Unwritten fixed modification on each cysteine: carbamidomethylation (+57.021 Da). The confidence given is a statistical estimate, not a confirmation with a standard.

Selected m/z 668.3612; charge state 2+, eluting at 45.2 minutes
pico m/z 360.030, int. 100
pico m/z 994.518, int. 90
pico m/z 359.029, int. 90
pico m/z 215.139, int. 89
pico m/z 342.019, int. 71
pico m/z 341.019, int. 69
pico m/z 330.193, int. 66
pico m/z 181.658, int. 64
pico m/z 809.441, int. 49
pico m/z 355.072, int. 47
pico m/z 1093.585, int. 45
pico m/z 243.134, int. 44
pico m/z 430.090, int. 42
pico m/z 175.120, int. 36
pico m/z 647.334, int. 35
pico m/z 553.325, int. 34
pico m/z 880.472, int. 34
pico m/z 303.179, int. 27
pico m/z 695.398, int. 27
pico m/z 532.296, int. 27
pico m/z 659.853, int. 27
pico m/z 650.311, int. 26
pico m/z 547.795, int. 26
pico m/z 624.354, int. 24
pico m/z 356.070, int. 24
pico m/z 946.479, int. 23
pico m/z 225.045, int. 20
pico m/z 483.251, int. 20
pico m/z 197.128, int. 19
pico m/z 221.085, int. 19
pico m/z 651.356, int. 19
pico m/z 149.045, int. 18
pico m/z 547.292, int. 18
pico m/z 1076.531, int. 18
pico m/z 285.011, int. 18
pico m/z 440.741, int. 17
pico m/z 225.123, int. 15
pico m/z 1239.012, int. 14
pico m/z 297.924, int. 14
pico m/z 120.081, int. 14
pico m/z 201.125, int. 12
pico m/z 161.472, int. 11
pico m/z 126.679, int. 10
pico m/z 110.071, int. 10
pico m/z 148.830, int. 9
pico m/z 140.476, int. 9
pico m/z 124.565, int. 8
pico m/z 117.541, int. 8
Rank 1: EIVNANAAHLQR - 0.99
Formula: C56H94N20O18 | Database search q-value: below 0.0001
Identified fragments: y(9) = 994.518, a(2) = 215.139, y(7) = 809.441, y(10) = 1093.585, b(2) = 243.134, y(1) = 175.120, y(4) = 553.325, y(8) = 880.472, y(2) = 303.179, y(6) = 695.398, prec-NH3^2 = 659.853, y(5) = 624.354, y(10)^2 = 547.292, y(8)^2 = 440.741, b(2)-H2O = 225.123, immonium H = 110.071

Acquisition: Organism(s): Mycobacterium tuberculosis H37Rv. The enzyme used for digestion was trypsin. MS instrument: Orbitrap Eclipse.